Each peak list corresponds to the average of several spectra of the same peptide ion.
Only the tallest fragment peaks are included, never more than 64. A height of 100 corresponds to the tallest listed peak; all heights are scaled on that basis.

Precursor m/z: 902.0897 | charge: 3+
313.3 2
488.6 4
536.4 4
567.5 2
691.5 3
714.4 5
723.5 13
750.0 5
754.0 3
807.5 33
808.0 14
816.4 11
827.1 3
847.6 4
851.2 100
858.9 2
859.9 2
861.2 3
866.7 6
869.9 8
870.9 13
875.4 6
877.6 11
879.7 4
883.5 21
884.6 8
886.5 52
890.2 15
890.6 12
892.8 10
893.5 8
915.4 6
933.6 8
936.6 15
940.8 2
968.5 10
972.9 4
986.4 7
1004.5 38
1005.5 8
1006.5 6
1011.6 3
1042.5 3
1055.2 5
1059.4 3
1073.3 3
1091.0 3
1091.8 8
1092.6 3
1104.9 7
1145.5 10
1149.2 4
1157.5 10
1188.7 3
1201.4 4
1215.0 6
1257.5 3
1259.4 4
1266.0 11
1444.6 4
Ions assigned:
875.4	y8
723.5	y13++
807.5	y15++ +PA
886.5	y17++ +AS
1157.5	y23++
933.6	b10
1188.7	b13 +ASP
1201.4	b25++
1266.0	b26++ +E
714.4	y13-H2O++
877.6	y17-H2O++
816.4	b9-H2O
851.2	y16++ or b18++
1004.5	y9 or b11
Likeliest peptide: STTTSPTSAVASPAPTENEDSNAAIER, fairly confident, 90%
Modifications: none
Molecular formula: C109H178N32O48
Theoretical neutral mass: 2703.2471 Da
Protein match: Cytoskeletal protein syp1 (syp1, O43059)
Position in protein: 461-487
Species: Schizosaccharomyces pombe
Residues the ladder does not order: S1-T4, S5-V10, A11-S12, P15-E19, D20-I25

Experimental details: The biological source of the sample is Schizosaccharomyces pombe. Peptide fragmentation: CID. MS2 resolution: low (0.5 m/z tolerance).